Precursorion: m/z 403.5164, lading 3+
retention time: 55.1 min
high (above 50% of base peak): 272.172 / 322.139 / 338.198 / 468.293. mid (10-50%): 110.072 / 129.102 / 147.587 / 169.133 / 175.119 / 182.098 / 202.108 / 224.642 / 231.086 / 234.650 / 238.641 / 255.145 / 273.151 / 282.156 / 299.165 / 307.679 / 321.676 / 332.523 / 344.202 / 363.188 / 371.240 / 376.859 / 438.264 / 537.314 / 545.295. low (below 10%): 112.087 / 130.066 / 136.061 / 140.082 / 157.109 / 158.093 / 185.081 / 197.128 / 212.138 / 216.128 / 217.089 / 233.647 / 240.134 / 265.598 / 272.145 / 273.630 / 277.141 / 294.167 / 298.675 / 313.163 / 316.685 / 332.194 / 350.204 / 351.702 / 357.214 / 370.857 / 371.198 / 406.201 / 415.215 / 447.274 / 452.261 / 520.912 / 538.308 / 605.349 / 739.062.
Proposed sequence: HRS[Phospho]LS[Phospho]PVPR (0.99)
Precursor mass error: +0.8 ppm
Intensity explained: 53%
Bond coverage: 6 of 8
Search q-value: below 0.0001
Source protein: BCLAF1 and THRAP3 family member 3 (BCLAF3, A2AJT9)
Location: 13-21
Organism: Homo sapiens
Measured neutral mass: 1207.527 Da
Residues the ladder does not order: H1-R2, L4-S5
Explained peaks: 322.139 b(5)-H3PO4++, 272.172 y(2)+, 468.293 y(4)+, 110.072 immonium H, 175.119 y(1)+, 182.098 b(3)-H3PO4++, 231.086 b(3)++, 255.145 y(2)-NH3+, 147.587 b(2)++, 238.641 b(4)-H3PO4++, 371.240 y(3)+, 537.314 y(5)-H3PO4+, 234.650 y(4)++, 169.133 internal-PV-CO, 363.188 b(3)-H3PO4+, 112.087 immonium R-NH3, 197.128 internal-PV, 370.857 p-H3PO4+++, 157.109 y(1)-H2O+, 294.167 b(2)+, 277.141 b(2)-NH3+, 158.093 y(1)-NH3+

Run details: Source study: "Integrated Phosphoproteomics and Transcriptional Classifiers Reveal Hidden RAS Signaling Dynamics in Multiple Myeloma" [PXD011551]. Origin (species): Homo sapiens. Recorded for this sample: health: multiple myeloma; strain: MM.1S; extract: phosphopeptide enrichment (Fe3+-IMAC). The protein sample was treated with trypsin for digestion. For these measurements the instrument was Q Exactive Plus and fragmentation was done by HCD.